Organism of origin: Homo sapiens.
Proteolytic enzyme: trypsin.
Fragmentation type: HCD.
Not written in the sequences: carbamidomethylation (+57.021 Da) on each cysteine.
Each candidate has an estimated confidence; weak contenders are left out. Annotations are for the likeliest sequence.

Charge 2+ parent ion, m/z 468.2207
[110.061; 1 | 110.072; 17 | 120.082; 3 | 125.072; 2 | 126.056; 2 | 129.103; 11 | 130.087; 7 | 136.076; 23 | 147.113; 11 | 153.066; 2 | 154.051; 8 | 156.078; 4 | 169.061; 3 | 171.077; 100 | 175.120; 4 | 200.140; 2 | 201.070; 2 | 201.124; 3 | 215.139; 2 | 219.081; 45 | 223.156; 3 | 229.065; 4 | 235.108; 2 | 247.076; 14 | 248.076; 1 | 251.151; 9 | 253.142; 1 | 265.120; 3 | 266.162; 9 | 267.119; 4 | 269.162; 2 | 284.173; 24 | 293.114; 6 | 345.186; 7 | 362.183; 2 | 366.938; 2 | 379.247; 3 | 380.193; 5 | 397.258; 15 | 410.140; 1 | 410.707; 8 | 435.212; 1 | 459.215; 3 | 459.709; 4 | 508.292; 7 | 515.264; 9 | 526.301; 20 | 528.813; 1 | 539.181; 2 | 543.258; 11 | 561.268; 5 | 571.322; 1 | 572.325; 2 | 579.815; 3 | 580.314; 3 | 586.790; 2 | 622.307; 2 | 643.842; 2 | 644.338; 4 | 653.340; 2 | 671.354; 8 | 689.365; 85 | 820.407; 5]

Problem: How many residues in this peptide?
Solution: The peptide is 7 residues long.

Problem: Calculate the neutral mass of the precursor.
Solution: 934.427 Da, i.e. (m/z − 1.00728) × 2.

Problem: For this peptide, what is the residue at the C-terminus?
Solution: Lysine (K)

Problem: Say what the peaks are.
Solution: y1 (147.113), y2 (284.173), y3 (397.258), y4 (526.301), y5 (689.365), y5 2+ (345.186), y6 (820.407), y6 2+ (410.707), b2 (247.076), b3 (410.140), b4 (539.181), y1-H2O (129.103), y1-NH3 (130.087), y2-H2O (266.162), y3-H2O (379.247), y4-H2O (508.292), y5-H2O (671.354), b2-H2O (229.065), a2 (219.081), p-H2O 2+ (459.215), p-NH3 2+ (459.709), LH-CO internal (223.156), LH internal (251.151), YE-CO internal (265.120), YE internal (293.114), ELH-H2O internal (362.183), ELH internal (380.193), YELH internal (543.258), H immonium (110.072), Y immonium (136.076)

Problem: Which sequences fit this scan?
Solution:
1. N(+0.98)MYELHK, probability 99%

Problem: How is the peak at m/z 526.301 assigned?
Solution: m/z 526.301 is identified as y4, representing the last 4 residues (ELHK), charge 1+.

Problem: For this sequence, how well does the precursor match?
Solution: Since the calculated m/z is 468.2182, the error works out to +5.3 ppm.

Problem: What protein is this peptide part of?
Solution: Eukaryotic translation initiation factor 3 subunit F (EIF3F, O00303), residues 155 to 161.

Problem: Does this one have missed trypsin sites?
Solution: None were missed.